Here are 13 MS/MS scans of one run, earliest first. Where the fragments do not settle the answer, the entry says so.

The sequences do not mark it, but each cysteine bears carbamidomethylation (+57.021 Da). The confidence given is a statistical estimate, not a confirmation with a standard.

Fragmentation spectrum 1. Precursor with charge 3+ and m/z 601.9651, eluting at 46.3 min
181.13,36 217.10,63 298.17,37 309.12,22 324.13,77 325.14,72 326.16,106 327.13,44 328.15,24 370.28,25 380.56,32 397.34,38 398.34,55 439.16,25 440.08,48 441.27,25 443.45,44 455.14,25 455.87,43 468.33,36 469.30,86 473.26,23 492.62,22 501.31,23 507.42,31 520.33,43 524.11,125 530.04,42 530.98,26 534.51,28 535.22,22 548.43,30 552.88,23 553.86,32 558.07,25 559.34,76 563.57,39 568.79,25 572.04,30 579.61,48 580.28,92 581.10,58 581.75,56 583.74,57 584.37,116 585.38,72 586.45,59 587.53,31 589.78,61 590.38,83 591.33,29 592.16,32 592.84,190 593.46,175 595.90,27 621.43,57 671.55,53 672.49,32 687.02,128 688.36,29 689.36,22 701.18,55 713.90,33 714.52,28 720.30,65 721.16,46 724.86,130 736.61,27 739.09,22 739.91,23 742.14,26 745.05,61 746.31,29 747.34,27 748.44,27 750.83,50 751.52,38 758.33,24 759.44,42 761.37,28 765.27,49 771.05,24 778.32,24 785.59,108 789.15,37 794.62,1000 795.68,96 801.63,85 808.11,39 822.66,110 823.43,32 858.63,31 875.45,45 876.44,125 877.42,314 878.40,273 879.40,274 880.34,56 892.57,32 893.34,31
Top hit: no confident match

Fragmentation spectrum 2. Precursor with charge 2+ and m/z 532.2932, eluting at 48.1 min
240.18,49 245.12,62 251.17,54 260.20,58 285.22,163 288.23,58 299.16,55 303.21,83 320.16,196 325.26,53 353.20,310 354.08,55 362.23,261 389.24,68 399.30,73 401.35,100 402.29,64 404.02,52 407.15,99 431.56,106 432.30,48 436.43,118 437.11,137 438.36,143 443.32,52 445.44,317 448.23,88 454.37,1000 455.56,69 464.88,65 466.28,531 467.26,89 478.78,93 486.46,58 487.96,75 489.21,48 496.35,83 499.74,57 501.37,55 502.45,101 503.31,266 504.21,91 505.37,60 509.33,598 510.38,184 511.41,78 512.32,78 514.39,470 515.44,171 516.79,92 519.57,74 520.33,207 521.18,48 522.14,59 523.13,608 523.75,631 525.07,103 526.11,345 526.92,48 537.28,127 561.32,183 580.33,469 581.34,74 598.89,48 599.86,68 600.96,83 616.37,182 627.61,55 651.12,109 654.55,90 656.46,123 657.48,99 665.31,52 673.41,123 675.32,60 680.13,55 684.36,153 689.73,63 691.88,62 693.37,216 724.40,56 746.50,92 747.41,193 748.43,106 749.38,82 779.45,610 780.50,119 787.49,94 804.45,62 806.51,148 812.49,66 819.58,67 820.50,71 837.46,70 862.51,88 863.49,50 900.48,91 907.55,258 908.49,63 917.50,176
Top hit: GVQYLNEIK
How sure: very high, 98%
Modifications: none
Chemical formula: C48H78N12O15
Backbone bonds with an ion: 7 of 8
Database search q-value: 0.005
Peaks accounted for: y7²⁺ = 454.37 | y6 = 779.45 | precursor-H2O²⁺ = 523.13 | y4 = 503.31 | y7 = 907.55 | b5 = 561.32 | y5 = 616.37 | b8 = 917.50 | b3 = 285.22 | y6 13C = 780.50 | b8-NH3 = 900.48 | y4 13C = 504.21 | b4 = 448.23 | y3 = 389.24 | y7 13C = 908.49 | b7 = 804.45 | b6 = 675.32 | y2 = 260.20

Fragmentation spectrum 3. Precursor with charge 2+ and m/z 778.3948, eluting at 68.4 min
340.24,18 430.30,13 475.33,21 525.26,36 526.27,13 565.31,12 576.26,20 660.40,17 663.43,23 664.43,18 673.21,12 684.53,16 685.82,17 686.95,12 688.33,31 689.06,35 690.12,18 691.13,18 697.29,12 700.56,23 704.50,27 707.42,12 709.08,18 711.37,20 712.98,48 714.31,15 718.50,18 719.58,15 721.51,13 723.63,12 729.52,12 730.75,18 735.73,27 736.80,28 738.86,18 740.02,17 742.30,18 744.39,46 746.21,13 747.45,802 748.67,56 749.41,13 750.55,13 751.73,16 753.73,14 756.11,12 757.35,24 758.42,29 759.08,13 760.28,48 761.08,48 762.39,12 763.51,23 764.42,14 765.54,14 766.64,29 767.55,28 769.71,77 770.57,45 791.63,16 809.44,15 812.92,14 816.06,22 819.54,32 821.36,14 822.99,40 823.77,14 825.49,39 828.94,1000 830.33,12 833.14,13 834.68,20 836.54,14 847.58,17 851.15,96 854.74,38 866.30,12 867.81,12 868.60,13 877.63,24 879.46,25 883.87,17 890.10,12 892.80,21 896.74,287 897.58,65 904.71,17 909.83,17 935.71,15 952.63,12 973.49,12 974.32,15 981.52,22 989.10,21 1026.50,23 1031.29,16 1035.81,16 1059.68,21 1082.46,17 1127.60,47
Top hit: no confident match

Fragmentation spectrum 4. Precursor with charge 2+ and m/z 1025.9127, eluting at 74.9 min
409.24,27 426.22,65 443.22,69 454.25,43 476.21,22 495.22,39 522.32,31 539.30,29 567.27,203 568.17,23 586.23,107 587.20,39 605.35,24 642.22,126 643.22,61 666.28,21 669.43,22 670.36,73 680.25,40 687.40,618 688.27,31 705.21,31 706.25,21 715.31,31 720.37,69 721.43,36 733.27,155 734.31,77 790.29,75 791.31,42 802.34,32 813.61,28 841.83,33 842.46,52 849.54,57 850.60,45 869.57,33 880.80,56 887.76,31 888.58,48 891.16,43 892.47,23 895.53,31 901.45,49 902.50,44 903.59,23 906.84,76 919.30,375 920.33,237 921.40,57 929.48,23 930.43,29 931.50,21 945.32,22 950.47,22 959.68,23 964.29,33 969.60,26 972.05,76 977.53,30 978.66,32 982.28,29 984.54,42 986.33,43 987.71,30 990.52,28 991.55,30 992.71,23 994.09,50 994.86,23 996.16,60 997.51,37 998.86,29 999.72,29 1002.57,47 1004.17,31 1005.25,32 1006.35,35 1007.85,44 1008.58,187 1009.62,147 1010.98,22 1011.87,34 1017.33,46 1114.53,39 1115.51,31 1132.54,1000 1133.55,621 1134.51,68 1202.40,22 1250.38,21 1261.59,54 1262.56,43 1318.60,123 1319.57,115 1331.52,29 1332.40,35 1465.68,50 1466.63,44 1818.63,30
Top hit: (pyro)-QQEGCFGEPDAEDEELSK
How sure: very high, 99%
Modifications: cyclisation to pyroglutamate on the N-terminus
Chemical formula: C84H123N21O37S
Backbone bonds with an ion: 10 of 17
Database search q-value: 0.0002
Peaks accounted for: y10 = 1132.54 | y10 13C = 1133.55 | b8 = 919.30 | b6 = 733.27 | y12 = 1318.60 | y12 13C = 1319.57 | b5 = 586.23 | b6 13C = 734.31 | b7 = 790.29 | y6 = 720.37 | b4 = 426.22 | y7 = 849.54 | y11 = 1261.59 | y13 = 1465.68 | y13 13C = 1466.63 | y11 13C = 1262.56 | b7 13C = 791.31 | b5 13C = 587.20 | y6 13C = 721.43 | y15²⁺ = 841.83 | b6-H2O = 715.31 | a6 = 705.21 | b12 = 1331.52 | b4-NH3 = 409.24 | y5 = 605.35 | b11 = 1202.40 | y4 = 476.21

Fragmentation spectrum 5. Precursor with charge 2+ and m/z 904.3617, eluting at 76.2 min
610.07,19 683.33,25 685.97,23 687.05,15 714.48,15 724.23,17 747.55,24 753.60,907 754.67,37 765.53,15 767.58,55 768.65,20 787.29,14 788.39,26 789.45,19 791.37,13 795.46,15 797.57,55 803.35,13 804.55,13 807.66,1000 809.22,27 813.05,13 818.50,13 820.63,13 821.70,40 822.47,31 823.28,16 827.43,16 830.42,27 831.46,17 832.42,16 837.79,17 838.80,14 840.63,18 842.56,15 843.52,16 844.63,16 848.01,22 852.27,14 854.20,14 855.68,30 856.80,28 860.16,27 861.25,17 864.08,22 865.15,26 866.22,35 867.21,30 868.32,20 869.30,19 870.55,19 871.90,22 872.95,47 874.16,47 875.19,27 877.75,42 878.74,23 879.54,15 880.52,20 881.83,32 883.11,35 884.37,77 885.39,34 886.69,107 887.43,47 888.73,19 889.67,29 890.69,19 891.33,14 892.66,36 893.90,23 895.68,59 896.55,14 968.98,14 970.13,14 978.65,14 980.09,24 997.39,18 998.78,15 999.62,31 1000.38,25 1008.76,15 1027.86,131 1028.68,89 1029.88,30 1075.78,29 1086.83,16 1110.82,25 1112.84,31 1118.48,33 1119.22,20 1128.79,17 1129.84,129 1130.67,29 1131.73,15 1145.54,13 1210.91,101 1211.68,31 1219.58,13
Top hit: DVFSGSDTDPDM(ox)AFCK
How sure: very low, 30%
Other possibilities: none of these (moderate, 70%)
Peaks accounted for: y7 = 884.37 | y7 13C = 885.39 | b11-H2O = 1118.48 | b8 = 809.22

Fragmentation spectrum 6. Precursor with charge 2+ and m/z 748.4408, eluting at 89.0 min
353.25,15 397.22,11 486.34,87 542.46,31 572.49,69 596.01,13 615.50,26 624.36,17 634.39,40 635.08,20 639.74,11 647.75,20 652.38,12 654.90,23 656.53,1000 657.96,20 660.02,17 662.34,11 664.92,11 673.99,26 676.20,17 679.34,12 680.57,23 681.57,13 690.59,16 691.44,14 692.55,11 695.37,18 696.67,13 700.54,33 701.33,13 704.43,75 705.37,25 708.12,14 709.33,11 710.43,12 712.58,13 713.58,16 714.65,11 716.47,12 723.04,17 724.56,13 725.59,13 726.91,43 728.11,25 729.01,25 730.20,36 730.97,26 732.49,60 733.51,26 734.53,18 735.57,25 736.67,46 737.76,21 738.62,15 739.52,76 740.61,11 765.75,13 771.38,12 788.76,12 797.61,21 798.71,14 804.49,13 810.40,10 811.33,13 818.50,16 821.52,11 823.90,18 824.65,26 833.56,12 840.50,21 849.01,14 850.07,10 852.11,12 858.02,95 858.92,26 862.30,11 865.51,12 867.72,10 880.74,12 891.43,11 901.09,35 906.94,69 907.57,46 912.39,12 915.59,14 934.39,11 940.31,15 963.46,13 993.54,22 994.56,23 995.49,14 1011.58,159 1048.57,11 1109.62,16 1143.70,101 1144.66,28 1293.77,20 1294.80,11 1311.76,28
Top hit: none found

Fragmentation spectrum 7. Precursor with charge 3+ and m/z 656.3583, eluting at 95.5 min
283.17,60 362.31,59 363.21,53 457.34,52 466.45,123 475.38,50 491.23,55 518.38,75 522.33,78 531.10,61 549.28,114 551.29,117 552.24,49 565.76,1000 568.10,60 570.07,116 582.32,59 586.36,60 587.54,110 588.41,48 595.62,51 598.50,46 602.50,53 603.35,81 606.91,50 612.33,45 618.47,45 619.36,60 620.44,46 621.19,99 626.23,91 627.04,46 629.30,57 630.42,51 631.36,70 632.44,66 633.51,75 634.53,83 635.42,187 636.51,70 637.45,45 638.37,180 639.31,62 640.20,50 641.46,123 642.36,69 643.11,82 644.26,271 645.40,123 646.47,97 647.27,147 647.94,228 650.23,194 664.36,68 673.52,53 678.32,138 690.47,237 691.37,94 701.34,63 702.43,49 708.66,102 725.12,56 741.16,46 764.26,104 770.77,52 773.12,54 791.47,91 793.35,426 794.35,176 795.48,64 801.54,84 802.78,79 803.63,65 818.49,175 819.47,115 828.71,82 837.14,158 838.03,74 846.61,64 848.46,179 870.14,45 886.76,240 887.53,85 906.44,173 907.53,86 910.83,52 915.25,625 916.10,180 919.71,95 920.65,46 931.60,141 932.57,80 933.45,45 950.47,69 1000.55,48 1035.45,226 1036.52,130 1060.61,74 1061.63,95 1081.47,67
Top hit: HGVQELEIELQSQLSKK with an M+1 precursor
How sure: high, 90%
Modifications: none
Chemical formula: C85H144N24O29
Backbone bonds with an ion: 13 of 16
Peaks accounted for: b10-H2O²⁺ = 565.76 | y16²⁺ = 915.25 | b7 = 793.35 | y15²⁺ = 886.76 | y6 = 690.47 | b9 = 1035.45 | precursor-H2O³⁺ = 650.23 | b7 13C = 794.35 | y7 = 818.49 | b8 = 906.44 | y14²⁺ = 837.14 | y8 = 931.60 | b9 13C = 1036.52 | y8²⁺ = 466.45 | b5 = 551.29 | y7 13C = 819.47 | y10²⁺ = 587.54 | y12²⁺ = 708.66 | y6 13C = 691.37 | b8 13C = 907.53 | y5 = 603.35 | y8 13C = 932.57 | b9²⁺ = 518.38 | y9 = 1060.61 | b6 = 664.36 | y5-NH3 = 586.36 | y3 = 362.31 | y4 = 475.38 | b5 13C = 552.24

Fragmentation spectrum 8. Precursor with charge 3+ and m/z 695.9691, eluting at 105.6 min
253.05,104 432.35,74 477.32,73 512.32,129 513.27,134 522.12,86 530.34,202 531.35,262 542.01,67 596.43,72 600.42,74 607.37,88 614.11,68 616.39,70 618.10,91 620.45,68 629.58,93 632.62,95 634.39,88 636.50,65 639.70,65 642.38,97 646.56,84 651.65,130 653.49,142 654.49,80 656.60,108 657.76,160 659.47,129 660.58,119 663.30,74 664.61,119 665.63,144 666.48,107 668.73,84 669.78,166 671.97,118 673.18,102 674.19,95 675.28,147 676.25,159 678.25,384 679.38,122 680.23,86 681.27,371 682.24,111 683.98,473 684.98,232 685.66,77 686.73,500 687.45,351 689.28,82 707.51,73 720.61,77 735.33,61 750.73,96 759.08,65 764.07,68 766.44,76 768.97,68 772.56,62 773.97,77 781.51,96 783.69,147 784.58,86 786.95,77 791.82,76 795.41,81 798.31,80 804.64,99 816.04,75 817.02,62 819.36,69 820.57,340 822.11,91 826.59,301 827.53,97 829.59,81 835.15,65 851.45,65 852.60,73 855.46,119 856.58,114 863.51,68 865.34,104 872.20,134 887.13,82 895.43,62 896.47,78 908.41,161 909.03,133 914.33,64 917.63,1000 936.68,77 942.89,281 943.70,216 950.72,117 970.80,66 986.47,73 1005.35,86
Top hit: DHPESYHSFMWNNFFK
How sure: moderate, 75%
Other possibilities: none of these (very low, 25%)
Peaks accounted for: y14²⁺ = 917.63 | y6 = 855.46 | b2 = 253.05 | y12²⁺ = 804.64 | b12²⁺ = 766.44 | y7 = 986.47 | b8²⁺ = 477.32 | b10²⁺ = 616.39

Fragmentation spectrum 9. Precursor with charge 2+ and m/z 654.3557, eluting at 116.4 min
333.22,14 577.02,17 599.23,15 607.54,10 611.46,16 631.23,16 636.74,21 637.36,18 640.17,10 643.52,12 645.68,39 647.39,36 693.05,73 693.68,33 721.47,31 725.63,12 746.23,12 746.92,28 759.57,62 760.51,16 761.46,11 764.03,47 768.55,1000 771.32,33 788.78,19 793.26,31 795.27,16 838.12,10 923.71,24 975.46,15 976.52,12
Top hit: no reliable match

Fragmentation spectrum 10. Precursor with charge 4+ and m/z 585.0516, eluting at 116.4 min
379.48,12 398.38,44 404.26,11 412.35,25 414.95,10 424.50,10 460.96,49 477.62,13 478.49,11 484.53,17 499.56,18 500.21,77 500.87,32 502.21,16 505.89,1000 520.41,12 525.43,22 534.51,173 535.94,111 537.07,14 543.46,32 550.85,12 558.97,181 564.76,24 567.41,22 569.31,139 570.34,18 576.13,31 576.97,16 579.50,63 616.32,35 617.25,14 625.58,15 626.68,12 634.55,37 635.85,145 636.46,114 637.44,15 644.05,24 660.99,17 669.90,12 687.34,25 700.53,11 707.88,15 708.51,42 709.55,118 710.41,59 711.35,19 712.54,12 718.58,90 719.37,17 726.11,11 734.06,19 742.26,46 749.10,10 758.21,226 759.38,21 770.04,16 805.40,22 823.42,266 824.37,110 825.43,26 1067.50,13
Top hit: LASHWDLPM(ox)LSAGALAAGFQHK
How sure: very high, 99%
Modifications: oxidation on M9
Chemical formula: C106H161N29O29S
Backbone bonds with an ion: 10 of 21
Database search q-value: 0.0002
Peaks accounted for: y15³⁺ = 505.89 | b7 = 823.42 | y15²⁺ or y7 = 758.21 | b9²⁺ = 534.51 | y13²⁺ = 635.85 | y14²⁺ = 709.55 | y11²⁺ = 535.94 | b7 13C = 824.37 | y20³⁺ = 718.58 | y12²⁺ = 579.50 | b8²⁺ = 460.96 | y21³⁺ = 742.26 | b11²⁺ = 634.55 | y5 = 616.32 | y16³⁺ = 543.46 | y6 = 687.34 | y5 13C = 617.25

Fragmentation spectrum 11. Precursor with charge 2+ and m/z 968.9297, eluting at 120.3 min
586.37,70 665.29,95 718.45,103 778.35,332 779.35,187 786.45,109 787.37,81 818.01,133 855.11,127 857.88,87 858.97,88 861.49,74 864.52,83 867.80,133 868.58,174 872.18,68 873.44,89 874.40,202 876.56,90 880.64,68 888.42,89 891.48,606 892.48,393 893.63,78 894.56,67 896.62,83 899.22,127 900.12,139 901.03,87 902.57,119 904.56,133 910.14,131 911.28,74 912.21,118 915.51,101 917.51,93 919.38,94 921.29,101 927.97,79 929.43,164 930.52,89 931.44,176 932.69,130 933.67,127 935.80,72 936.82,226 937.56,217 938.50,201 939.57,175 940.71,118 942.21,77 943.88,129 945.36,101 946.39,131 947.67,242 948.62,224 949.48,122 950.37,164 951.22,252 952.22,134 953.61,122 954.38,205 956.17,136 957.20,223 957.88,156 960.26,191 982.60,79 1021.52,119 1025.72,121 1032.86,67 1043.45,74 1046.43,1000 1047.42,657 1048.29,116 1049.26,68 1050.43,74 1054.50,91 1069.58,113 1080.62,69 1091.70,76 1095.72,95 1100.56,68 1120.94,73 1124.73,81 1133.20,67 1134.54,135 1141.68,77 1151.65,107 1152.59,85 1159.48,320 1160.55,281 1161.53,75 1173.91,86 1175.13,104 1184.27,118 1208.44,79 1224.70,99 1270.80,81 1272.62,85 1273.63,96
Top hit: DFCLEILPYSGSM(ox)M(ox)GGK
How sure: high, 90%
Modifications: oxidation on M13 and oxidation on M14
Chemical formula: C83H129N19O28S3
Backbone bonds with an ion: 4 of 16
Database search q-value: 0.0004
Peaks accounted for: y10 = 1046.43 | y10 13C = 1047.42 | b7 = 891.48 | b7 13C = 892.48 | b6 = 778.35 | y11 = 1159.48 | y11 13C = 1160.55 | b6 13C = 779.35 | y8 = 786.45 | b9 = 1151.65 | b5 = 665.29 | b7-H2O = 873.44 | y12 = 1272.62 | b9 13C = 1152.59

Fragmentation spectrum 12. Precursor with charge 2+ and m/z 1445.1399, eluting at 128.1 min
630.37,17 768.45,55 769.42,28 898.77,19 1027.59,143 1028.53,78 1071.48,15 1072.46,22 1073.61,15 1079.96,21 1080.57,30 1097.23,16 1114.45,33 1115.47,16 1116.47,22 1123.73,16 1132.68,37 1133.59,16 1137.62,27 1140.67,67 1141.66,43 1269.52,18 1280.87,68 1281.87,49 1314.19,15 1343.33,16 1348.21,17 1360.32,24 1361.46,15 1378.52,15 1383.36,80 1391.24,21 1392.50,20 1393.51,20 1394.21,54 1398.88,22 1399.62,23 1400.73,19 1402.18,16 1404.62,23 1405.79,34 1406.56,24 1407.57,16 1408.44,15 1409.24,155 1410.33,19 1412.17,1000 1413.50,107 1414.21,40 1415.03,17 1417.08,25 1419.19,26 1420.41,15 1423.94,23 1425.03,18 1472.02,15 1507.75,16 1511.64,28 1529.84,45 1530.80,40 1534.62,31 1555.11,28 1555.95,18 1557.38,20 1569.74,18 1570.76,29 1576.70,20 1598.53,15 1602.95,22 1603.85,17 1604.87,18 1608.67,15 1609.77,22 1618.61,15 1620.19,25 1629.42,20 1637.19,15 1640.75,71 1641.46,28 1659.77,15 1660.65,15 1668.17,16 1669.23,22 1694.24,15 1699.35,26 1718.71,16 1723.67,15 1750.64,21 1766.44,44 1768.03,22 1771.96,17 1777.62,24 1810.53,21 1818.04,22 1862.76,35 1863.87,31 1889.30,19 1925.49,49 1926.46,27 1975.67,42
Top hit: (pyro)-QENDFNPDECQPYELPDGSVVINAR
How sure: high, 90%
Modifications: cyclisation to pyroglutamate on the N-terminus
Chemical formula: C123H181N33O46S
Backbone bonds with an ion: 4 of 24
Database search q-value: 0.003
Peaks accounted for: y10 = 1027.59 | y10 13C = 1028.53 | y11 = 1140.67 | y14 = 1529.84 | y11 13C = 1141.66 | y14 13C = 1530.80 | b15 = 1862.76 | b15 13C = 1863.87 | b11 = 1360.32 | b9 = 1072.46 | y16 = 1818.04 | b9 13C = 1073.61 | b11 13C = 1361.46

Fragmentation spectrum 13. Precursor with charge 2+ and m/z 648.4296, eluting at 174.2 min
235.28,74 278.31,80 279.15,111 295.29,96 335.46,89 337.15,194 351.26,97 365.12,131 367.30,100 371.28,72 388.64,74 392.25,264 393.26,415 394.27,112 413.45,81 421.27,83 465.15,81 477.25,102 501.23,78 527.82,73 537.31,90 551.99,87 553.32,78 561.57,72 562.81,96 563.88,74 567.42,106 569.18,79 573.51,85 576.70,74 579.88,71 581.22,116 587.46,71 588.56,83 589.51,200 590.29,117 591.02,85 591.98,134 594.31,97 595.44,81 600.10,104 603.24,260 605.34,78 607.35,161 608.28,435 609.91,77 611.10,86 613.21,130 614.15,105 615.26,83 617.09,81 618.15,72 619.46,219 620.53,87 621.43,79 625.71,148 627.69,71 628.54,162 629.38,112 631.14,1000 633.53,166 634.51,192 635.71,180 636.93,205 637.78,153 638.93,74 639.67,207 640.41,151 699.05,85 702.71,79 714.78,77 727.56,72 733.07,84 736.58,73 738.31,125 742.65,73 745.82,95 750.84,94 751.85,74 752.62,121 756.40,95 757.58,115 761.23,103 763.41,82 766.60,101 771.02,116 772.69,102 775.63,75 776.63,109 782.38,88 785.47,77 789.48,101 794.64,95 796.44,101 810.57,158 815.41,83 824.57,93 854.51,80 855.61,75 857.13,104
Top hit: not identified

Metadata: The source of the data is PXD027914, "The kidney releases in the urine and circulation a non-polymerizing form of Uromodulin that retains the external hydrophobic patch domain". The sample comes from Homo sapiens. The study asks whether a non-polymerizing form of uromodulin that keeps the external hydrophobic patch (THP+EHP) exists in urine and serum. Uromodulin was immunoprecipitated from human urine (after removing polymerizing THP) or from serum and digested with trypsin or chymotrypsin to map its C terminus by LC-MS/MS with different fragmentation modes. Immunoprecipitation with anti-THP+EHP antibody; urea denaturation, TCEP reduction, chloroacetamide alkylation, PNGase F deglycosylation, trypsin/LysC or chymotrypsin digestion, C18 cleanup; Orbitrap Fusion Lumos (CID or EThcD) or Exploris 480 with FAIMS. Conditions of this sample: method: Orbitrap Fusion Lumos, trypsin digest, CID. The digesting enzyme was trypsin. Fragmented using CID. Fragments were measured at unit resolution, so match them within 0.5 m/z.